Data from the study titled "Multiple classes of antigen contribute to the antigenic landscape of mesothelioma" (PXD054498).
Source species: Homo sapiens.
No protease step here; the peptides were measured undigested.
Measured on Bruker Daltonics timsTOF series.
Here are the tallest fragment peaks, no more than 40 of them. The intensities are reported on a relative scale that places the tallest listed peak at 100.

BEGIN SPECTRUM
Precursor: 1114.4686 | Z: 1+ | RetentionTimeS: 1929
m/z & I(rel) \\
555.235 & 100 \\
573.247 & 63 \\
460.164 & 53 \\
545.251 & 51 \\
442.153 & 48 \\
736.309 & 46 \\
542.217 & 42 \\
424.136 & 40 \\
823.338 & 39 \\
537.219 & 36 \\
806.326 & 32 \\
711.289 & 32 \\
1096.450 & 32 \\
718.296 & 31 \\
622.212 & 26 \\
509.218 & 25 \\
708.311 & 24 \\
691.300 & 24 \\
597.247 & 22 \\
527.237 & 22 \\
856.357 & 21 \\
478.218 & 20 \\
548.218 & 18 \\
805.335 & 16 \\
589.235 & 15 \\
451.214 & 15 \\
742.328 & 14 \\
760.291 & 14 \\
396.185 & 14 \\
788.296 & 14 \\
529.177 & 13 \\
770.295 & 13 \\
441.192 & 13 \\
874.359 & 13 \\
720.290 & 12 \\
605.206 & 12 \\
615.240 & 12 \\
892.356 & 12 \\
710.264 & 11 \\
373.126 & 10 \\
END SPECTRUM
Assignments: y4 = 542.217, y6 +SI = 742.328, y7 +N = 856.357, b3 +EEN = 373.126, b4 +S = 460.164, b5 +I = 573.247, b6 +Y = 736.309, b7 +S = 823.338, b4-H2O = 442.153, b5-H2O = 555.235, b6-H2O = 718.296, b7-H2O = 805.335, b7-NH3 = 806.326, b8-H2O = 892.356, a5 = 545.251, a6 = 708.311, prec-H2O = 1096.450, SIYS internal = 451.214, NSIY internal = 478.218
Suggested sequence: EENSIYSSW
P(correct): 0.99
Modifications: none
Chemical formula: C49H67N11O19
Calculated monoisotopic mass: 1113.4615 Da
Error: -0.1 ppm
Intensity explained: 63%
Cleavages seen: 6 of 8
Organism: Homo sapiens
Measured neutral mass: 1113.461 Da
Order not fixed by the main ion series: S8-W9